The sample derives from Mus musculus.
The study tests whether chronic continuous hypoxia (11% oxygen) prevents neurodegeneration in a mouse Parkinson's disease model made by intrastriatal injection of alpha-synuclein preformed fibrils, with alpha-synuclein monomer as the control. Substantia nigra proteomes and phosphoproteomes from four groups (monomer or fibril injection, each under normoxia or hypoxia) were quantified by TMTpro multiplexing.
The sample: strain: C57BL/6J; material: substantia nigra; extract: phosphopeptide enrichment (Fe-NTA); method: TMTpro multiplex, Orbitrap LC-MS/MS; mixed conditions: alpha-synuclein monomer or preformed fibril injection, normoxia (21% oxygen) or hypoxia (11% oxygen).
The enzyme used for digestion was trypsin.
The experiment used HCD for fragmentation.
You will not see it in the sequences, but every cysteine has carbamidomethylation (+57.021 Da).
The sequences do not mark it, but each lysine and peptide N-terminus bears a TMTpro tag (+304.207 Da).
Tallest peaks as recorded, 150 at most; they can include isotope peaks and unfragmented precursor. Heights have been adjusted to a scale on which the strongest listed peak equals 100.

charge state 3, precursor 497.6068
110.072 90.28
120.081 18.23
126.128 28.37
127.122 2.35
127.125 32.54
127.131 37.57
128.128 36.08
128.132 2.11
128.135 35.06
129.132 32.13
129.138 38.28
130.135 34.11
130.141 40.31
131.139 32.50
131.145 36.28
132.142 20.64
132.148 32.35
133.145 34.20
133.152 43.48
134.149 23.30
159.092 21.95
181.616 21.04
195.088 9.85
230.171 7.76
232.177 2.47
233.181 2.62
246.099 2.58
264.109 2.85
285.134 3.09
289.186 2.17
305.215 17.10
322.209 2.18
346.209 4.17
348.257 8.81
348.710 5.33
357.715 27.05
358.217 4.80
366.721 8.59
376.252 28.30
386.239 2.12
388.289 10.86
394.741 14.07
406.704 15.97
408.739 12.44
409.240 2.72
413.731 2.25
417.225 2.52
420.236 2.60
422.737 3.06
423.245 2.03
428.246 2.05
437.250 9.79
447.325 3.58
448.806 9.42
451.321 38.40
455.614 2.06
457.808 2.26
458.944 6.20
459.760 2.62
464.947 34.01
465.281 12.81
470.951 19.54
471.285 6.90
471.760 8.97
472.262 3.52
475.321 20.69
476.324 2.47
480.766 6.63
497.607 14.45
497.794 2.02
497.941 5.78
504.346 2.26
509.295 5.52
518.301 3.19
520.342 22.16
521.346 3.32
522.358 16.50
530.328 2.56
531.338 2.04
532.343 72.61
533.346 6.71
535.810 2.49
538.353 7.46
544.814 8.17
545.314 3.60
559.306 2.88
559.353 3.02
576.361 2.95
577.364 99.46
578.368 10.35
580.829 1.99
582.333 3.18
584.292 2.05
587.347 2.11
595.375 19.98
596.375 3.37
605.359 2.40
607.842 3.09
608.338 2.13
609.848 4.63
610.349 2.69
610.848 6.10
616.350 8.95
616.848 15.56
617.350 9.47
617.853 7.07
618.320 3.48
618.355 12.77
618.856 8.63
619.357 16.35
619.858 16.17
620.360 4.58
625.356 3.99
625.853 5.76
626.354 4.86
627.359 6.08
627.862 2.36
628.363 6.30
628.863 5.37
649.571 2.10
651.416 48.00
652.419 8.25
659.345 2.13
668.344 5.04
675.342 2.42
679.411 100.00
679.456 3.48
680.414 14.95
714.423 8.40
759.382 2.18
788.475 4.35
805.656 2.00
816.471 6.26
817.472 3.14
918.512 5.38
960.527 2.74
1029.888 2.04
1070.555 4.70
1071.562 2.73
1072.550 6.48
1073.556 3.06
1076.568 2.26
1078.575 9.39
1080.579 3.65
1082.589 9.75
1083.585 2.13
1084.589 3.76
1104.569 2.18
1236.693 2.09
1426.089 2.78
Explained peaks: 451.321 y1 +K; 618.320 y2 +S(+79.97); 675.342 y3 +G; 406.704 y4++ +H; 376.252 b1 +A; 475.321 b2 +V; 532.343 b3 +G; 679.411 b4 +F; 816.471 b5 +H; 408.739 b5++; 437.250 b6++ +G; 520.342 y2-H3PO4; 577.364 y3-H3PO4; 289.186 y3-H3PO4++; 714.423 y4-H3PO4; 357.715 y4-H3PO4++; 918.512 y6-H3PO4; 459.760 y6-H3PO4++; 509.295 y7-H3PO4++; 428.246 b6-H2O++; 471.760 b7-H3PO4++; 348.257 a1; 447.325 a2; 504.346 a3; 651.416 a4; 788.475 a5; 464.947 p-H3PO4+++; 497.607 p+++; 195.088 int HG; 285.134 int FH; 110.072 imm(H); 120.081 imm(F); 305.215 whole tag; 126.128 reporter ion; 127.122 reporter ion; 127.125 reporter ion; 127.131 reporter ion; 128.128 reporter ion; 128.132 reporter ion; 128.135 reporter ion; 129.132 reporter ion; 129.138 reporter ion; 130.135 reporter ion; 130.141 reporter ion; 131.139 reporter ion; 131.145 reporter ion; 132.142 reporter ion; 132.148 reporter ion; 133.145 reporter ion; 133.152 reporter ion; 134.149 reporter ion; 358.217 y4-H3PO4++ isotope; 409.240 b5++ isotope; 465.281 p-H3PO4+++ isotope; 472.262 b7-H3PO4++ isotope; 476.324 b2 isotope; 497.941 p+++ isotope; 521.346 y2-H3PO4 isotope; 533.346 b3 isotope; 578.368 y3-H3PO4 isotope; 652.419 a4 isotope; 680.414 b4 isotope; 817.472 b5 isotope
Leading candidate: AVGFHGS(+79.97)K
Conf.: 99%
Modified residues: phosphorylation on S7; Formula: C52[13C]14H106N13[15N]4O19P; Precursor mass error: +3.1 ppm; Explained intensity: 73%; Backbone bonds with an ion: 7 of 7; From protein: U5 small nuclear ribonucleoprotein TSSC4 (Tssc4, Q9JHE7); Protein positions: 285-292; Stretches of unproven order: none